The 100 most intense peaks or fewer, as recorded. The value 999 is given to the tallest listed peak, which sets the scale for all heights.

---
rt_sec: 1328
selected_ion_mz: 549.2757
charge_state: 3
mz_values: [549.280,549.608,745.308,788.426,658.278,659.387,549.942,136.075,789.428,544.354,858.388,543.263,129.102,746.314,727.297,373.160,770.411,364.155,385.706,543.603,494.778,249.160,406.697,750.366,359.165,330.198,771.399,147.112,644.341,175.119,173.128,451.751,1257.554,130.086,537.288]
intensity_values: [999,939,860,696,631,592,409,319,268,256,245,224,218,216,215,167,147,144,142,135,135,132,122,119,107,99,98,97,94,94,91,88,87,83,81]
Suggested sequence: SRDPSDSLEDQLRK - almost certain, 99%
Mods: none | Elemental formula: C66H112N22O27 | Calculated mass: 1644.8067 Da | Mass error: -0.9 ppm | Bonds covered: 8 of 13 | Source protein: Protein phosphatase fem-2 (fem-2, P49594)
Ion assignments: {"549.280": "precursor(3+)", "745.308": "b_7", "788.426": "y_6", "658.278": "b_6", "659.387": "y_5", "789.428": "y_6 isotope", "544.354": "y_4", "858.388": "b_8", "543.263": "b_5", "129.102": "y_1-H2O", "746.314": "b_7 isotope", "727.297": "b_7-H2O", "373.160": "b_7(2+)", "770.411": "y_6-H2O", "364.155": "b_7-H2O(2+)", "385.706": "y_6-H2O(2+)", "494.778": "y_8(2+)", "750.366": "b_13(2+)", "359.165": "b_3", "330.198": "y_5(2+)", "771.399": "y_6-NH3", "147.112": "y_1", "644.341": "y_11(2+)", "130.086": "y_1-NH3"}

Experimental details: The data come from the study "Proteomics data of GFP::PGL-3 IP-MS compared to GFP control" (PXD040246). In terms of species, the sample is from Caenorhabditis elegans. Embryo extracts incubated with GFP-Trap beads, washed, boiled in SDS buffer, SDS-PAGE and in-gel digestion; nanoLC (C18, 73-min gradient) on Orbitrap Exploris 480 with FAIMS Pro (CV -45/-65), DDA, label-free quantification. Experimental condition: material: embryos; treatment: heat stress (26 °C); extract: GFP-Trap immunoprecipitation. The protease here was trypsin. Setup: Orbitrap Exploris 480, HCD.